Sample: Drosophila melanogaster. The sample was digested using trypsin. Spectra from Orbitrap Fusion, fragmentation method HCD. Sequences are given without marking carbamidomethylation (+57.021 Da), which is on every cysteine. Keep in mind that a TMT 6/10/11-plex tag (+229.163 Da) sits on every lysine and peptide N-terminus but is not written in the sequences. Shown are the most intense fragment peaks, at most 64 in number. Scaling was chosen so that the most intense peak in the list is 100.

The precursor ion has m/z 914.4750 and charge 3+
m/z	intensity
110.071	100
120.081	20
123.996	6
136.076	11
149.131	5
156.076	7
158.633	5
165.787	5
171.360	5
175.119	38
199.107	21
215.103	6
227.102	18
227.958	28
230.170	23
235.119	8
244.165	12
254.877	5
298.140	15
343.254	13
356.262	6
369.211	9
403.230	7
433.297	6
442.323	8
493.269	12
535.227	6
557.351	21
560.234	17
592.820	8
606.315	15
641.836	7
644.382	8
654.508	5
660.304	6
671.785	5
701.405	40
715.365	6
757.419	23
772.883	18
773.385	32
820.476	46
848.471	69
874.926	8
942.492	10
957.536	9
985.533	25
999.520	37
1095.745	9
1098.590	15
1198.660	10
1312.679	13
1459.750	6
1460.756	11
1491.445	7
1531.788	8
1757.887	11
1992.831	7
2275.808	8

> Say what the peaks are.
m/z 110.071: Imm-H
m/z 848.471: b6
m/z 820.476: a6
m/z 701.405: b5
m/z 175.119: y1
m/z 999.520: y10
m/z 773.385: b12(2+)+i
m/z 985.533: b7
m/z 230.170: whole tag
m/z 757.419: y7
m/z 557.351: b3
m/z 199.107: int(PT)
m/z 120.081: Imm-F
m/z 772.883: b12(2+)
m/z 227.102: int(PE)
m/z 560.234: int(PEAFD)
m/z 298.140: int(PEA)
m/z 606.315: b9(2+)
m/z 1098.590: y11
m/z 1312.679: y13
m/z 343.254: b1
m/z 493.269: b7(2+)
m/z 1460.756: y14+i
m/z 942.492: y9
m/z 369.211: int(PTAV)
m/z 957.536: a7
m/z 235.119: int(HP)
m/z 644.382: b4
m/z 442.323: b2
m/z 641.836: b10(2+)
m/z 1459.750: y14
m/z 215.103: int(VD)
m/z 715.365: b11(2+)

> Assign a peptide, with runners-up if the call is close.
LVDSGFHPEAFDVVGGQPTAVVDR (confidence 99%)